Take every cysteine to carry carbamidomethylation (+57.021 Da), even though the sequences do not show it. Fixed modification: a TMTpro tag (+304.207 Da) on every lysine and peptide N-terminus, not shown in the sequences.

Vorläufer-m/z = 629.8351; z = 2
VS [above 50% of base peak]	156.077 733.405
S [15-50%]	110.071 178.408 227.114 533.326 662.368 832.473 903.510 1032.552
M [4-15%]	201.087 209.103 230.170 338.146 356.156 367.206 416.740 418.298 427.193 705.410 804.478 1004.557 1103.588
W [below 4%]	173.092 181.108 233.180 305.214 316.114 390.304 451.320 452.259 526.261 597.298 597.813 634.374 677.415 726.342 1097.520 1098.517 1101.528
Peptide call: LDEAVAEAH
How sure: secure
Elemental formula: C48[13C]7H88N12[15N]2O19
Calculated monoisotopic mass: 1257.6526 Da
Matched intensity: 89%
Bond coverage: 8 of 8
Specificity: one end was not made by the enzyme
Stretches of unproven order: none
Fragment assignments:
* 156.077 = y1+
* 733.405 = b4+
* 832.473 = b5+
* 110.071 = H immonium
* 227.114 = y2+
* 1032.552 = b7+
* 903.510 = b6+
* 662.368 = b3+
* 533.326 = b2+
* 1103.588 = b8+
* 209.103 = y2-H2O+
* 427.193 = y4+
* 418.298 = b1+
* 804.478 = a5+
* 705.410 = a4+
* 356.156 = y3+
* 338.146 = y3-H2O+
* 1004.557 = a7+
* 201.087 = int(EA)
* 305.214 = intact tag
* 390.304 = a1+
* 634.374 = a3+
* 526.261 = y5+
* 173.092 = int(EA-CO)
* 726.342 = y7+
* 597.298 = y6+
* 316.114 = int(DEA)

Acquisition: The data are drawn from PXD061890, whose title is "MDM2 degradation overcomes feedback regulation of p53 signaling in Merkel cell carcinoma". Sampled organism(s): Homo sapiens. Digested with trypsin. Instrument: Orbitrap Fusion Lumos; fragmentation: HCD.